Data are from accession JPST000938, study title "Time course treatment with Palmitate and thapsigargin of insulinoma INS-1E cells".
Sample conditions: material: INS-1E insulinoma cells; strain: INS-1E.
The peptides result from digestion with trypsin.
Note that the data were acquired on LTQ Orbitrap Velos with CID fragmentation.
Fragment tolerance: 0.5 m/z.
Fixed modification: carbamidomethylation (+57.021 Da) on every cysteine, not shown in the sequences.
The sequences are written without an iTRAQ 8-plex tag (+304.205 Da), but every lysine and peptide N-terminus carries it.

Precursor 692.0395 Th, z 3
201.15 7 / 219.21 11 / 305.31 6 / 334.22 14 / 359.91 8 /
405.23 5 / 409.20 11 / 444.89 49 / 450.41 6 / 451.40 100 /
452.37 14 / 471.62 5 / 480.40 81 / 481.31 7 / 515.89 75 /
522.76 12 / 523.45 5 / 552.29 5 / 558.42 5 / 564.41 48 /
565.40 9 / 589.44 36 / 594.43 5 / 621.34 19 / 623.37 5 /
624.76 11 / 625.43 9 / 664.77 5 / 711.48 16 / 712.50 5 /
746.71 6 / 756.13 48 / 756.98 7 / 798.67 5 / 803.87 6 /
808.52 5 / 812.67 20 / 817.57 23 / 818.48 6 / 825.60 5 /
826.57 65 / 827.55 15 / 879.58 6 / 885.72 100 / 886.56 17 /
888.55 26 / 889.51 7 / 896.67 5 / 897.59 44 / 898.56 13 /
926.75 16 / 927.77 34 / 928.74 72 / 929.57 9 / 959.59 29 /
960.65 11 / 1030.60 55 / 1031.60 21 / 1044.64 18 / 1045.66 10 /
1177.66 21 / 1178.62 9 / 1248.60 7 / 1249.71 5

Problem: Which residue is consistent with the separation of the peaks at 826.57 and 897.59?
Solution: Observed difference: 71.02. Matching residue: alanine (A). Residue mass: 71.04.

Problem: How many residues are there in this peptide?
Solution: Length: 14 residues.

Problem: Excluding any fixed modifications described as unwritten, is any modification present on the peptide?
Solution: Yes, record oxidation on M12.

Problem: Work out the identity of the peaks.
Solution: {"y1 +K": 451.40, "y2 +L": 564.41, "y3 +M(+15.99)": 711.48, "y4 +D": 826.57, "y5 +A": 897.59, "y6 +F": 1044.64, "y6++": 522.76, "y7++ +A": 558.42, "b3 +SND": 621.34, "b5 +PV": 817.57, "b6 +A": 888.55, "b6++": 444.89, "b7 +A": 959.59, "b7++": 480.40, "b8 +A": 1030.60, "b8++": 515.89, "b9 +F": 1177.66, "b9++": 589.44, "b10 +A": 1248.60, "b10++": 624.76, "b12++ +DM(+15.99)": 756.13, "b13++ +L": 812.67, "y4-H2O": 808.52, "y5-H2O": 879.58, "y1 13C": 452.37, "y2 13C": 565.40, "y3 13C": 712.50, "b5 13C": 818.48, "y4 13C": 827.55, "b6 13C": 889.51, "y5 13C": 898.56, "b7 13C": 960.65, "b8 13C": 1031.60, "y6 13C": 1045.66, "b9 13C": 1178.62, "b10 13C": 1249.71}

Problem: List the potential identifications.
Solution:
  SNDPVAAAFADM(+15.99)LK: 0.99

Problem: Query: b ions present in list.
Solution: b3, b5, b6, b7, b8, b9, b10, b12 and b13.